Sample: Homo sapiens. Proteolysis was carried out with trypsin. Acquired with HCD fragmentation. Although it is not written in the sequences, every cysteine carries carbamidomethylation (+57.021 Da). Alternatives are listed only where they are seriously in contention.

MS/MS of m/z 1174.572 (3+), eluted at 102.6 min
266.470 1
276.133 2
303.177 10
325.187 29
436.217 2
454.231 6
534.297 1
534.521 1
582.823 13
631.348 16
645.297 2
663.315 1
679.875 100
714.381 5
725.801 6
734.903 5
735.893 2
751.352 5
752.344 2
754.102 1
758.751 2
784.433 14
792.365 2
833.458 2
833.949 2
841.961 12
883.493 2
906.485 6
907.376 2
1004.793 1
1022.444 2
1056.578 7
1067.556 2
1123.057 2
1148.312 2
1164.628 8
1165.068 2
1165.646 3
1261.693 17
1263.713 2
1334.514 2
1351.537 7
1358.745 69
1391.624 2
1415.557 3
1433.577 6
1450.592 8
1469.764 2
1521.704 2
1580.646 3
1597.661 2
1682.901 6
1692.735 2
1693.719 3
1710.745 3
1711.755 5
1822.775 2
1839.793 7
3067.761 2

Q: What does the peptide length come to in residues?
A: Peptide length = 32 residues.

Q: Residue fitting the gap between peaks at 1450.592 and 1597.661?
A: Peak-to-peak difference 147.069; matches phenylalanine (F), residue mass 147.068.

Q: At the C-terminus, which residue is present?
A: It is arginine (R).

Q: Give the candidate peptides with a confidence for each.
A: FQNSSVEDDDDVVFIEPVQPPPPSVPVVADQR (almost certain, 99%)

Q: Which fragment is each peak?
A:
276.133: b2
303.177: y2
325.187: PVQ internal
454.231: EPVQ internal
534.297: y10^2
582.823: y11^2
631.348: y12^2
645.297: b6-H2O
663.315: b6
679.875: y13^2
734.903: y14-H2O^2
784.433: y7
792.365: b7
833.458: y16-NH3^2
841.961: y16^2
883.493: y8
906.485: y17^2
907.376: b8
1164.628: y11
1261.693: y12
1334.514: b12-NH3
1351.537: b12
1358.745: y13
1433.577: b13-NH3
1450.592: b13
1469.764: y14-NH3
1580.646: b14-NH3
1597.661: b14
1682.901: y16
1692.735: b15-H2O
1693.719: b15-NH3
1710.745: b15
1711.755: b15 iso1
1822.775: b16-NH3
1839.793: b16

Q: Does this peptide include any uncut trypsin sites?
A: Count: 0.

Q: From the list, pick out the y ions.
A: y2, y7, y8, y10, y11, y12, y13, y16 and y17.

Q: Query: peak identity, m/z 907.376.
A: At m/z 907.376 the ion is b8, which denotes the first 8 residues (FQNSSVED), charge 1+.

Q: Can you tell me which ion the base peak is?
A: The peak at m/z 679.875 is y13^2: the last 13 residues (PPPPSVPVVADQR), charge 2+.